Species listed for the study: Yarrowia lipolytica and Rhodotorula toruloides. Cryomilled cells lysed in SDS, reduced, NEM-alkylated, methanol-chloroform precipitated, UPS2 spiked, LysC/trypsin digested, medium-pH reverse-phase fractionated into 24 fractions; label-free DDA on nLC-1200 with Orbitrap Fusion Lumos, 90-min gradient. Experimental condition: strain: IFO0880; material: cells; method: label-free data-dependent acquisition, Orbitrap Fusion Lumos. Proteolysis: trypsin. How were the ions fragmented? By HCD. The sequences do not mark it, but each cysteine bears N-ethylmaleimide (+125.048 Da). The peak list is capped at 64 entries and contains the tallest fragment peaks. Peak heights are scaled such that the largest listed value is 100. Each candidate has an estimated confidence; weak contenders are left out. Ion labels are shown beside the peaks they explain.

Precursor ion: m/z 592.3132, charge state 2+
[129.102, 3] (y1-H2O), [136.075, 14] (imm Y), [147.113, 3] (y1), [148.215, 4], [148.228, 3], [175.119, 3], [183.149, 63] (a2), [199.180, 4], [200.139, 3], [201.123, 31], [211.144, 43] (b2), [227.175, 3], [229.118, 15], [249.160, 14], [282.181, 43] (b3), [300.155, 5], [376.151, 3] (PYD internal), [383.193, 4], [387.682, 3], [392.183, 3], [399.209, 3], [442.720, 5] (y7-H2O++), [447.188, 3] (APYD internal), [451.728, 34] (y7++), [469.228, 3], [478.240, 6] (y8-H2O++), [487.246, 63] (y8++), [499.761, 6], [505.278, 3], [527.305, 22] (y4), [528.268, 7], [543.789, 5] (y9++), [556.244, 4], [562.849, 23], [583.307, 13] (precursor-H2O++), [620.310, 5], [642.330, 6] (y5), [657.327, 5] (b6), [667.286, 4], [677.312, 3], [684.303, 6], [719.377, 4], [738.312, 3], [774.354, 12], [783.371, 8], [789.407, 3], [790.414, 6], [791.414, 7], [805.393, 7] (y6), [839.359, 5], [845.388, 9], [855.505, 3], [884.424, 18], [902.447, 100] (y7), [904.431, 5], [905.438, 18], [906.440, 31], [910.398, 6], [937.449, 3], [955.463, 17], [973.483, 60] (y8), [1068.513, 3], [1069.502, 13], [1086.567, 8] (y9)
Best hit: PIAPYDHSRK
Reliability: 99%
PTMs: none | Elemental formula: C53H82N16O15 | Calculated mass: 1182.6146 Da | Precursor error: -2.3 ppm | Intensity explained: 60% | Cleavages seen: 7 of 9 | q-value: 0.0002 | Neutral mass: 1182.612 Da | Peptide ends: one end was not made by the enzyme | Order not shown by the fragments: H7-R9